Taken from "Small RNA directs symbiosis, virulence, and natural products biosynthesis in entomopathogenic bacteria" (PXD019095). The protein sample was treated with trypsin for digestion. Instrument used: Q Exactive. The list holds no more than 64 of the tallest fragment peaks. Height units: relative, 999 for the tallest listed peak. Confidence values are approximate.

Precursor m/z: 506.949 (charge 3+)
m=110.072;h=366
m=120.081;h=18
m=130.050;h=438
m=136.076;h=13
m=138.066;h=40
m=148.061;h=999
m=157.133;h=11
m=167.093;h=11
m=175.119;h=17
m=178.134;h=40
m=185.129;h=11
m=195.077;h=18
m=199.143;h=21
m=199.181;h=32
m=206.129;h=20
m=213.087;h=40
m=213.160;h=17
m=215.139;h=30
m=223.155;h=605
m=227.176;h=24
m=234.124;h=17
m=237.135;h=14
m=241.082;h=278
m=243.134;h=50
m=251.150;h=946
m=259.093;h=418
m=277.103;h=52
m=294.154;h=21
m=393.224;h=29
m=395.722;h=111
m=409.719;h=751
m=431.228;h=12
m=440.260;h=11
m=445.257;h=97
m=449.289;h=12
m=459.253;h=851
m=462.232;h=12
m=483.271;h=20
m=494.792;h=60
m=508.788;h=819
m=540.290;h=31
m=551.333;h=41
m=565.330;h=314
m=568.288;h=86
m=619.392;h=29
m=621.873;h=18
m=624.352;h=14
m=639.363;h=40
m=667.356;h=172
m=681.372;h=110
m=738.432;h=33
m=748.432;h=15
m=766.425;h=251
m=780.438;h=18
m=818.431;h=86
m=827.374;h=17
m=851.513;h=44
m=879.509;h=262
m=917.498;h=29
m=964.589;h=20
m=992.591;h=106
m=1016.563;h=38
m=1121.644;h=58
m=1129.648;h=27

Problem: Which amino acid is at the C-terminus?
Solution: Glutamate (E).

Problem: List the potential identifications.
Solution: HLPYIGHVVLLEE
Confidence: 99%

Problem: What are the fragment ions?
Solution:
110.072: H immonium
130.050: y1-H2O
136.076: Y immonium
148.061: y1
199.143: internal VV
199.181: internal LL-CO
213.160: internal VL
215.139: internal LE-CO
223.155: a2
227.176: internal LL
237.135: internal HV
243.134: internal LE
251.150: b2
259.093: y2-H2O
277.103: y2
294.154: internal GHV
393.224: internal GHVV
409.719: b7 2+
431.228: internal PYIG
449.289: internal HVVL
459.253: b8 2+
508.788: b9 2+
565.330: b10 2+
568.288: internal PYIGH
621.873: b11 2+
624.352: b5
667.356: internal PYIGHV
681.372: b6
818.431: b7
917.498: b8
1016.563: b9
1129.648: b10

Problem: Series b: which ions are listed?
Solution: b2, b5, b6, b7, b8, b9, b10 and b11.

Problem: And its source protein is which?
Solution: Hypoxanthine phosphoribosyltransferase (GPY51_22680, A0A6L9JUX3), residues 166 to 178.